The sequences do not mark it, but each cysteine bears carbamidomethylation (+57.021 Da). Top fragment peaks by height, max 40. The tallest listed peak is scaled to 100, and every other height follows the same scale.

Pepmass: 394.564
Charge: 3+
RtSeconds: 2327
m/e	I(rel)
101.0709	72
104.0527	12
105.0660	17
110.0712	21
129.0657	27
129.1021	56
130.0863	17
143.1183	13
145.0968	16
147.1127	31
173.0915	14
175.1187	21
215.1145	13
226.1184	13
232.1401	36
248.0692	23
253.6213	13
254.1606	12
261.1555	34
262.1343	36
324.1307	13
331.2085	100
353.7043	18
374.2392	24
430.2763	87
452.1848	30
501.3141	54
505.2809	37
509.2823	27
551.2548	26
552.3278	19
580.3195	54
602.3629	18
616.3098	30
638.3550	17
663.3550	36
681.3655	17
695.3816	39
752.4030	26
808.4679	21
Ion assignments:
175.1187: y1 +R
232.1401: y2 +G
331.2085: y3 +V
430.2763: y4 +V
501.3141: y5 +A
602.3629: y6 +T
254.1606: b2 +PR
509.2823: b5 +PTG
580.3195: b6 +A
681.3655: b7 +T
752.4030: b8 +A
215.1145: y2-NH3
663.3550: b7-H2O
552.3278: a6
101.0709: internal GA-CO
129.0657: internal GA
145.0968: internal AT-CO
173.0915: internal AT
Top candidate: PRPTGATAVVGR (firm)
Formula: C50H88N18O15 | Share of listed intensity explained: 55% | Cleavages seen: 8 of 11 | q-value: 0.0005 | Taxon: Rhizobium johnstonii | Precursor neutral mass: 1180.670 Da | Order taken from the database: P1-R2, P3-G5

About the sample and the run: The proteins were cleaved with trypsin. Fragment spectra were generated by HCD and measured on Orbitrap Exploris 480.